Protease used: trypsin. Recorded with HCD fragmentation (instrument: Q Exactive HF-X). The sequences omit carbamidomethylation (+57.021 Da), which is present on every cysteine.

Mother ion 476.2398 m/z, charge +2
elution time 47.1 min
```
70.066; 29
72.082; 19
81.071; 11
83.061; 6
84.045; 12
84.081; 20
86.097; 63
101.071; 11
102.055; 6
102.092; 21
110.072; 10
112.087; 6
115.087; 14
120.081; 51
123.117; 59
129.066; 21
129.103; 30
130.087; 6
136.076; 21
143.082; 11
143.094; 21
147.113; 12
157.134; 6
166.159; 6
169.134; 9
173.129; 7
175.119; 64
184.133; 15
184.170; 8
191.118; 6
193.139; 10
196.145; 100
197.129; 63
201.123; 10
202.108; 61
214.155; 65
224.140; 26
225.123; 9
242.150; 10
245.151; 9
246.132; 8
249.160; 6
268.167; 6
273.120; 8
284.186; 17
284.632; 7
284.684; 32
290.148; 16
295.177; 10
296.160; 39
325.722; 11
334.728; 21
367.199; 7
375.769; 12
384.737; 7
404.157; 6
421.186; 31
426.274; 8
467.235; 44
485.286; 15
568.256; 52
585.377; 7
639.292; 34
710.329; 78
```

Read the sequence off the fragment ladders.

The precursor, m/z 476.2398 with charge state 2+, has neutral mass 950.465 Da.

y series read C-terminus first; origin at water plus a proton (19.018):
y1 175.119: +156.101 = R
y2 290.148: +115.029 = D
y3 421.186: +131.038 = M
y4 568.256: +147.070 = F
y5 639.292: +71.036 = A
y6 710.329: +71.037 = A
What remains between the final y ion and the whole peptide (MH+)? 241.14 = possibly L/I + Q (order not shown)

Partial sequence: <241.14>AAFMDR.

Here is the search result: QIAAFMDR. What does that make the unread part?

241.14 Da is QI, whose residues add up to 241.143.
Peptide mass: 950.464 Da (calculated).

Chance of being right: 99%
Fragment assignments:
mz,ion
710.329,y6+
214.155,a2+
175.119,y1+
86.097,imm. L/I
568.256,y4+
120.081,imm. F
467.235,p-H2O++
296.160,b3-NH3+
639.292,y5+
421.186,y3+
224.140,b2-H2O+
290.148,y2+
115.087,AA-CO internal
84.045,imm. Q-NH3
101.071,a1+
143.082,AA internal
295.177,b3-H2O+
242.150,b2+
225.123,b2-NH3+
273.120,y2-NH3+
284.632,y4++
367.199,b4-NH3+
404.157,y3-NH3+
112.087,imm. R-NH3